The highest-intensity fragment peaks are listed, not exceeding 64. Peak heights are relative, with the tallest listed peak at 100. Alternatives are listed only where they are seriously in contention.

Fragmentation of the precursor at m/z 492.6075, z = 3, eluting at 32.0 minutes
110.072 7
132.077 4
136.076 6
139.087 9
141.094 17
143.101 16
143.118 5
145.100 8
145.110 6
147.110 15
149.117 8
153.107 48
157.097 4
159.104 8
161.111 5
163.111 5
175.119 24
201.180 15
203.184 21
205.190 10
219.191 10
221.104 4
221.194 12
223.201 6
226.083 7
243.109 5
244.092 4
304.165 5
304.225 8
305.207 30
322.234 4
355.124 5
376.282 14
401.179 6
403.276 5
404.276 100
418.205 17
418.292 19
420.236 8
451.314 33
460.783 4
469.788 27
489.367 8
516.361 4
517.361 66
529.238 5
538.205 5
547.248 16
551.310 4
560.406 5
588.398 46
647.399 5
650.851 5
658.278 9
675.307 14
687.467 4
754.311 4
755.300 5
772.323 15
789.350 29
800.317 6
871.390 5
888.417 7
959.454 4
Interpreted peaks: 175.119 y1 +R | 304.165 y2 +E | 418.205 y3 +N | 547.248 y4 +E | 675.307 y5 +Q | 789.350 y6 +N | 888.417 y7 +V | 959.454 y8 +A | 517.361 b2 +[iTRAQ8plex]-VL | 588.398 b3 +A | 687.467 b4 +V | 401.179 y3-NH3 | 529.238 y4-H2O | 658.278 y5-NH3 | 772.323 y6-NH3 | 871.390 y7-NH3 | 376.282 a1 | 489.367 a2 | 560.406 a3 | 226.083 int. EN-H2O | 243.109 int. NQ | 244.092 int. EN
Peptide matches:
1. [iTRAQ8plex]-VLAVNQENER	0.99
Theoretical neutral mass: 1474.8047 Da
Explained intensity: 37%
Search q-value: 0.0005
Species: Sus scrofa
Precursor neutral mass: 1474.801 Da
Order not shown by the fragments: V1-L2

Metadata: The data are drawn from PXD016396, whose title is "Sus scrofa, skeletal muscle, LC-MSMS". Taxonomy: Sus scrofa domesticus. Recorded for this sample: run type: fraction series; strain: Duroc x Landrace x Large White crossbred; material: longissimus dorsi skeletal muscle; multiplexed diets: control (1.31% lysine), lysine deficiency (0.83% lysine), lysine rescue, pooled reference; fraction: 10. The proteins were cleaved with trypsin. Recorded with HCD fragmentation (instrument: Orbitrap Fusion).